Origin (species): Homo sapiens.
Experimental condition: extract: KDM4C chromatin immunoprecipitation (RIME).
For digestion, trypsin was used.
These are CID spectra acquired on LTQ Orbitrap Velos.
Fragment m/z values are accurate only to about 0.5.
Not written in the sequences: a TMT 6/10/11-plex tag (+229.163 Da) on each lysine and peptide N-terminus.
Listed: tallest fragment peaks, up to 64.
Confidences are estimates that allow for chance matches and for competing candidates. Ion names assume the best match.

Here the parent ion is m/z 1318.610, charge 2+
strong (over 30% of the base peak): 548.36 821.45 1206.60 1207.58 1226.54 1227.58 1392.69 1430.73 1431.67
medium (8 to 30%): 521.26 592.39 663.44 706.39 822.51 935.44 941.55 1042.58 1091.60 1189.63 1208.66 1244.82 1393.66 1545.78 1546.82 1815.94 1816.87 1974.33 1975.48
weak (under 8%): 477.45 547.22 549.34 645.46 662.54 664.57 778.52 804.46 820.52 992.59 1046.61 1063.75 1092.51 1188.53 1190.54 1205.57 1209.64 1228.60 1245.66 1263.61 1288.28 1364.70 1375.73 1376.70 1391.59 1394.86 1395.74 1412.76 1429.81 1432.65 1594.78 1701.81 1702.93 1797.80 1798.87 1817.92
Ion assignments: 477.45 is y2 | 548.36 is y3 | 663.44 is y4 | 778.52 is y5 | 941.55 is y6 | 1042.58 is y7 | 1244.82 is y8 | 1430.73 is y10 | 1545.78 is y11 | 1701.81 is y13 | 1815.94 is y14 | 521.26 is b2 | 592.39 is b3 | 706.39 is b4 | 821.45 is b5 | 935.44 is b6 | 992.59 is b7 | 1091.60 is b8 | 1206.60 is b9 | 1263.61 is b10 | 1392.69 is b11 | 1594.78 is b12 | 645.46 is y4-H2O | 1412.76 is y10-H2O | 1797.80 is y14-H2O | 804.46 is b5-NH3 | 1188.53 is b9-H2O | 1189.63 is b9-NH3 | 1375.73 is b11-NH3 | 1364.70 is a11 | 549.34 is y3 13C | 664.57 is y4 13C | 822.51 is b5 13C | 1092.51 is b8 13C | 1190.54 is b9-NH3 13C | 1207.58 is b9 13C | 1376.70 is b11-NH3 13C | 1393.66 is b11 13C | 1431.67 is y10 13C | 1546.82 is y11 13C | 1702.93 is y13 13C | 1816.87 is y14 13C
Sequence: QYANDNGVDGEW[+15.9949]TYDDATK, probability 90%
Modified residues: oxidation on W12; Explained intensity: 77%; Taxon: Streptococcus sp.; Order not fixed by the main ion series: Q1-Y2, T18-K19